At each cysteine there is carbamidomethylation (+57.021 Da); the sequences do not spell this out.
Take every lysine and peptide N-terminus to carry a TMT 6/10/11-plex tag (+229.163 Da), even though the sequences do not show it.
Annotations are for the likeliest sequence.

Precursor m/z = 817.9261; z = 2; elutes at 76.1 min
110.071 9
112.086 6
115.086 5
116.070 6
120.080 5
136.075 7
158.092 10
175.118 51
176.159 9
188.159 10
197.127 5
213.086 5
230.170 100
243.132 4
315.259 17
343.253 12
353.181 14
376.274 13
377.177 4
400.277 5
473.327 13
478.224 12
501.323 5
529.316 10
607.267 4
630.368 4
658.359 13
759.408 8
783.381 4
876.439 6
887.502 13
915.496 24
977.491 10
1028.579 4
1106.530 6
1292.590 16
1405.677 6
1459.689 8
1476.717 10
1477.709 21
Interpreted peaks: 175.118 y1 +R, 377.177 y3 +SD, 478.224 y4 +T, 607.267 y5 +E, 876.439 y8 +GVI, 977.491 y9 +T, 1106.530 y10 +E, 1292.590 y12 +GE, 343.253 b1 +I, 400.277 b2 +G, 529.316 b3 +E, 658.359 b4 +E, 759.408 b5 +T, 915.496 b7 +GV, 1028.579 b8 +I, 158.092 y1-NH3, 315.259 a1, 501.323 a3, 630.368 a4, 887.502 a7, 243.132 int IE, 112.086 imm(R-NH3), 230.170 tag ion
What it could be: {"IGEETGVIETSDR": "99%"}
Modified residues: only the fixed ones | Elemental formula: C65[13C]4H116N17[15N]O27 | Monoisotopic mass: 1633.8362 Da | Precursor mass error: +0.9 ppm | Intensity explained: 70% | Backbone bonds with an ion: 10 of 12 | Organism: Homo sapiens | Precursor neutral mass: 1633.838 Da | Order not shown by the fragments: G6-V7, S11-D12

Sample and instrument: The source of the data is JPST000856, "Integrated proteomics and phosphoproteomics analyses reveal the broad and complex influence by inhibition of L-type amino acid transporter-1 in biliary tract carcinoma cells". The analysed material came from Homo sapiens. Enzyme used for proteolysis: trypsin. Mass spectrometer used: Q Exactive.